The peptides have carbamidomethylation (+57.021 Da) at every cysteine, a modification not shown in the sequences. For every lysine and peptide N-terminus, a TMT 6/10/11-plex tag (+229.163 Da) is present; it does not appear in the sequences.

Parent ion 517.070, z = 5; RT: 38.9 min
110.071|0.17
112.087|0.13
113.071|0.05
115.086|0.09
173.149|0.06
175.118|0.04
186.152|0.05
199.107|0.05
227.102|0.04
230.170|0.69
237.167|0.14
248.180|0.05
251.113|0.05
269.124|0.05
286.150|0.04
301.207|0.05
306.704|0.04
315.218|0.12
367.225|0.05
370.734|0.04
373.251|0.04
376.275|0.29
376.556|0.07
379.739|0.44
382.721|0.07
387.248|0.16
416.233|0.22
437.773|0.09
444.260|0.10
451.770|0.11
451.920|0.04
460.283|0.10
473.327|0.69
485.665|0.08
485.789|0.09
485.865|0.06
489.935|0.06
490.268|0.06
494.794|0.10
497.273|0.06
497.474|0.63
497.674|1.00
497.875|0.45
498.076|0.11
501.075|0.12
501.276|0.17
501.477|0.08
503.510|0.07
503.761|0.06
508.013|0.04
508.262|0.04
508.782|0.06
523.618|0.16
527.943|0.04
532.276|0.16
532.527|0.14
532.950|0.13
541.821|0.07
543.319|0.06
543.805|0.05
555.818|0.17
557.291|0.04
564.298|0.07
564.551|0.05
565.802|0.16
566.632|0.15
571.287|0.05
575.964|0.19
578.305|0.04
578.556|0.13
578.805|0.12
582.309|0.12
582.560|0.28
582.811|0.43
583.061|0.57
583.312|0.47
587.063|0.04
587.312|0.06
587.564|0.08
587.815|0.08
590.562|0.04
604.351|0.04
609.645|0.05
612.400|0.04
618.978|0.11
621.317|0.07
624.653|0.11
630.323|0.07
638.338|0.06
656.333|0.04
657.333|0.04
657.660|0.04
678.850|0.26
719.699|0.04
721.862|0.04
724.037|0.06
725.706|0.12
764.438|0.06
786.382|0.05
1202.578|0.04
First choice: ADKES[Phospho]RPENEEERPK
Est. probability: 99%
Source protein: Protein XRP2 (RP2, O75695) | Position in protein: 11-25 | Measured neutral mass: 2580.314 Da | Residues the ladder does not order: S5-R6
Ions assigned:
- imm R-NH3, 112.09
- intact tag, 230.17
- y(2)++, 237.17
- b(1), 301.21
- y(3)-NH3++, 306.70
- y(3)++, 315.22
- y(4)-H2O++, 370.73
- y(1), 376.28
- y(4)++, 379.74
- b(3)++, 387.25
- b(2), 416.23
- y(5)++, 444.26
- b(4)++, 451.77
- y(2), 473.33
- p-H3PO4^5, 497.47
- p-H3PO4^5 M+1, 497.67
- p-H3PO4^5 M+2, 497.88
- p-H3PO4^5 M+3, 498.08
- y(6)++, 508.78
- y(7)-NH3++, 557.29
- y(7)++, 565.80
- y(3)-NH3, 612.40
- y(8)-H2O++, 621.32
- y(8)++, 630.32
- y(9)++, 678.85

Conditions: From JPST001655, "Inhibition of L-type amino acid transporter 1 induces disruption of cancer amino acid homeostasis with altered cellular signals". This one is from Homo sapiens. Phosphoproteomics of three human biliary tract cancer cell lines treated briefly with the LAT1 inhibitor JPH203 versus untreated controls. Cells were treated for 15 or 30 minutes to find immediate phosphorylation signaling changes. Sample conditions: material: biliary tract cancer cells; strain: KKU-100; time: 15 min; extract: Fe(III)-IMAC phosphopeptide enrichment. Protein digestion was performed with trypsin. Run on Q Exactive.